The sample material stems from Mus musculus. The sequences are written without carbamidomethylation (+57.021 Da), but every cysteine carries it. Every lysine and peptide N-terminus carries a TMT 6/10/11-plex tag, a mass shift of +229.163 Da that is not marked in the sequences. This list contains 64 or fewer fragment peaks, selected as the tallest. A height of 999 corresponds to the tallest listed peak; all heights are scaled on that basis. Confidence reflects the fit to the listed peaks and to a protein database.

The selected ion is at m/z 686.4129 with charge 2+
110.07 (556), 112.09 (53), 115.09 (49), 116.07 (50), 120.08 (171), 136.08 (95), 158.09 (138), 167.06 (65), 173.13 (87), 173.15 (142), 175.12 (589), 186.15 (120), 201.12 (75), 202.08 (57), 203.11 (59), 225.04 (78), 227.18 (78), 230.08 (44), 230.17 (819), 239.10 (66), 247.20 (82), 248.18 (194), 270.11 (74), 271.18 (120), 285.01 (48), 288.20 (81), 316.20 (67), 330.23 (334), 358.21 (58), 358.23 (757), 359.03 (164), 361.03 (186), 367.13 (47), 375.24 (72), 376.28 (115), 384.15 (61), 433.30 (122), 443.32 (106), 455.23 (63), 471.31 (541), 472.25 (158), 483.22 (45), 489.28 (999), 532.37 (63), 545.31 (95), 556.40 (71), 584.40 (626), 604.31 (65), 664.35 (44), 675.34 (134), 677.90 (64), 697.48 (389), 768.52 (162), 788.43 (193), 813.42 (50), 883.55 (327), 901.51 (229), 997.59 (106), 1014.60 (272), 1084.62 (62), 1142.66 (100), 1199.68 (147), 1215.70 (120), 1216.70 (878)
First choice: QLLLAN[Deamidated]NSLR
Estimated confidence: high, 99%
Mods: deamidation on N6
Molecular formula: C57[13C]4H107N16[15N]O18
Bonds covered: 9 of 9
Residues whose order the peaks leave open: none
Peak annotations: 112.09: R-NH3 immonium | 158.09: y1-NH3 | 173.13: int(SL-CO) | 175.12: y1 | 201.12: int(SL) | 202.08: int(NS) | 227.18: int(LL) | 230.08: int(N[Deamidated]N) | 230.17: tag ion | 271.18: y2-NH3 | 288.20: y2 | 330.23: a1 | 358.21: y3-NH3 | 358.23: b1 | 375.24: y3 | 443.32: a2 | 471.31: b2 | 472.25: y4-NH3 | 489.28: y4 | 556.40: a3 | 584.40: b3 | 604.31: y5 | 675.34: y6 | 677.90: prec-NH3^2+ | 697.48: b4 | 768.52: b5 | 788.43: y7 | 883.55: b6 | 901.51: y8 | 997.59: b7 | 1014.60: y9 | 1084.62: b8